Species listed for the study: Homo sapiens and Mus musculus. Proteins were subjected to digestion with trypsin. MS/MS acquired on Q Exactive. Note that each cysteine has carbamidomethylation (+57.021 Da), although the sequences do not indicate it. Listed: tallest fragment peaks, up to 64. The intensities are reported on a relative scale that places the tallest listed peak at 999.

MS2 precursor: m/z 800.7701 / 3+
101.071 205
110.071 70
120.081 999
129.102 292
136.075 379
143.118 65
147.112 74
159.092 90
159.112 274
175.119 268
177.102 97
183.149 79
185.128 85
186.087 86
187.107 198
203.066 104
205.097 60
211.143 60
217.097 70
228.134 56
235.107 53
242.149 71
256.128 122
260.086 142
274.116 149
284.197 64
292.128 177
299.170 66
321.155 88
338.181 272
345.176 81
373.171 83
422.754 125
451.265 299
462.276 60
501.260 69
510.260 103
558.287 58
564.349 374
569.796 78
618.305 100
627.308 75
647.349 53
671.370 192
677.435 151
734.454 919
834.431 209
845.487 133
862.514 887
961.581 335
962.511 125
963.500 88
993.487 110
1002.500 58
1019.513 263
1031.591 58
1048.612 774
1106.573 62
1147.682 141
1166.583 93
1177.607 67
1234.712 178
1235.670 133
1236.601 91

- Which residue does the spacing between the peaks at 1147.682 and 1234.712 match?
  The gap is 87.030, which matches serine (S), residue mass 87.032.

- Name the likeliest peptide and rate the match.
  SDGLKGLYQGFSVSVQGIIIYR
Certainty: 0.99

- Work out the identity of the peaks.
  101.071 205 immonium Q
110.071 70 n/a
120.081 999 immonium F
129.102 292 n/a
136.075 379 immonium Y
143.118 65 n/a
147.112 74 n/a
159.092 90 n/a
159.112 274 int(SV-CO)
175.119 268 y1
177.102 97 int(GF-CO)
183.149 79 n/a
185.128 85 n/a
186.087 86 int(QG)
187.107 198 int(SV)
203.066 104 b2
205.097 60 int(GF)
211.143 60 n/a
217.097 70 int(FS-H2O)
228.134 56 int(VQ)
235.107 53 int(FS)
242.149 71 n/a
256.128 122 n/a
260.086 142 b3
274.116 149 n/a
284.197 64 int(GII)
292.128 177 int(YQ)
299.170 66 int(QGI)
321.155 88 y2-NH3
338.181 272 y2
345.176 81 a4
373.171 83 b4
422.754 125 n/a
451.265 299 y3
462.276 60 n/a
501.260 69 b5
510.260 103 b10++
558.287 58 b6
564.349 374 y4
569.796 78 n/a
618.305 100 b12-H2O++
627.308 75 b12++
647.349 53 n/a
671.370 192 b7
677.435 151 y5
734.454 919 y6
834.431 209 b8
845.487 133 y7-NH3
862.514 887 y7
961.581 335 y8
962.511 125 n/a
963.500 88 n/a
993.487 110 n/a
1002.500 58 n/a
1019.513 263 b10
1031.591 58 y9-NH3
1048.612 774 y9
1106.573 62 n/a
1147.682 141 y10
1166.583 93 b11
1177.607 67 n/a
1234.712 178 y11
1235.670 133 n/a
1236.601 91 n/a

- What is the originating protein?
  ADP/ATP translocase 1 (Slc25a4, P48962, Mus musculus), residues 167 to 188.